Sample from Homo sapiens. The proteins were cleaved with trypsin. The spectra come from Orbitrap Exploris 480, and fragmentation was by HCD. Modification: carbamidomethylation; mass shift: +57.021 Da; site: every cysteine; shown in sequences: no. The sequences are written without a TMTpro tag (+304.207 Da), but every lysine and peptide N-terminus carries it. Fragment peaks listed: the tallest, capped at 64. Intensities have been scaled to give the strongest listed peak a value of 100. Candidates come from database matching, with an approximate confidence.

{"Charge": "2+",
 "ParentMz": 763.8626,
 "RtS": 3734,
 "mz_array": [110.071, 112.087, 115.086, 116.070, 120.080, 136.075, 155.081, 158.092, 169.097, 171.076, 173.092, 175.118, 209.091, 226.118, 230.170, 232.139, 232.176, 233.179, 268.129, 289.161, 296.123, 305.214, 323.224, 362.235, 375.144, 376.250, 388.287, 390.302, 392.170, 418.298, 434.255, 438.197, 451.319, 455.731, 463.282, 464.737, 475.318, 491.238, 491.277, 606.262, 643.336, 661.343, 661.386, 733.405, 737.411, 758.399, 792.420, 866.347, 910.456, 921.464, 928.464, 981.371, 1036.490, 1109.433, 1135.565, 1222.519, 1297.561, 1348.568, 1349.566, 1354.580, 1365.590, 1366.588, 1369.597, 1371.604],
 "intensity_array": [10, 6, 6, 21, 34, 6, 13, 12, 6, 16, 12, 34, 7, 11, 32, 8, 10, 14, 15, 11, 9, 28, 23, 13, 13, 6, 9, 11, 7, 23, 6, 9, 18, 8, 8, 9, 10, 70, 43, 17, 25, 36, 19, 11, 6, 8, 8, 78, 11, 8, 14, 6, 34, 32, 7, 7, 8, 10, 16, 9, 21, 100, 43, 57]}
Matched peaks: 175.12 y1, 232.14 y2, 392.17 y3, 491.24 y4, 606.26 y5, 866.35 y7, 981.37 y8, 1109.43 y10, 418.30 b1, 475.32 b2, 661.39 b4, 792.42 b5, 921.46 b6, 1036.49 b7, 1135.57 b8, 158.09 y1-17, 375.14 y3-17, 390.30 a1, 112.09 R-17 immonium, 305.21 whole tag
Matches:
  LGADMEDVCGR | confident
Modifications: only the fixed ones; Chemical formula: C55[13C]7H104N16[15N]2O22S2; Theoretical neutral mass: 1525.7190 Da; Share of listed intensity explained: 36%; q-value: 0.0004; Order taken from the database: none